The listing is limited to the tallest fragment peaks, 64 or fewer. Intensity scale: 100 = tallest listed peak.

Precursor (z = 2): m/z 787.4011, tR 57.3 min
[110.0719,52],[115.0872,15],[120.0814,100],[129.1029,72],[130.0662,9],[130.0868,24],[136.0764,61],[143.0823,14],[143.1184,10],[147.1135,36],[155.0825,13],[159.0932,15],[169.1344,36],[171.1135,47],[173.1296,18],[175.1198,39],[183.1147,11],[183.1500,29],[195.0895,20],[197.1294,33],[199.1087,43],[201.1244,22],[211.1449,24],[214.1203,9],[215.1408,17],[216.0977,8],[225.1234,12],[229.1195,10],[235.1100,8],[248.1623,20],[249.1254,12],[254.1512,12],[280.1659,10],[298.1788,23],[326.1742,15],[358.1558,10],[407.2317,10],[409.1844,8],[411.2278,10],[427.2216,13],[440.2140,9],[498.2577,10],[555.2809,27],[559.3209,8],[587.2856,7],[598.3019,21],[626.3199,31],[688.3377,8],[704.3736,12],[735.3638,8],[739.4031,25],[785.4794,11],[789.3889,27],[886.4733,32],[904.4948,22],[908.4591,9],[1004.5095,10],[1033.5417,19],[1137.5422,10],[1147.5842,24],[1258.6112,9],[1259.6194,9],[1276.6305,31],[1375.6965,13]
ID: TPVENFFLAGSYTK (almost certain, 99%)
Mods: none | Molecular formula: C74H108N16O22 | Share of listed intensity explained: 62% | Backbone bonds with an ion: 12 of 13 | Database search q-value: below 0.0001 | Neutral mass: 1572.788 Da
Peak labels:
120.0814	immonium F
129.1029	y1-H2O
130.0868	y1-NH3
136.0764	immonium Y
147.1135	y1
169.1344	int PV-CO
171.1135	a2
197.1294	int PV
199.1087	b2
201.1244	int VE-CO
216.0977	int AGS
229.1195	int VE
248.1623	y2
280.1659	b3-H2O
298.1788	b3
326.1742	int PVE
411.2278	y3
427.2216	b4
440.2140	int PVEN
498.2577	y4
555.2809	y5
587.2856	int PVENF
626.3199	y6
688.3377	b6
739.4031	y7
886.4733	y8
1033.5417	y9
1147.5842	y10
1258.6112	y11-H2O
1259.6194	y11-H2O isotope
1276.6305	y11
1375.6965	y12

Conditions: Digested with trypsin. Frag. method: HCD.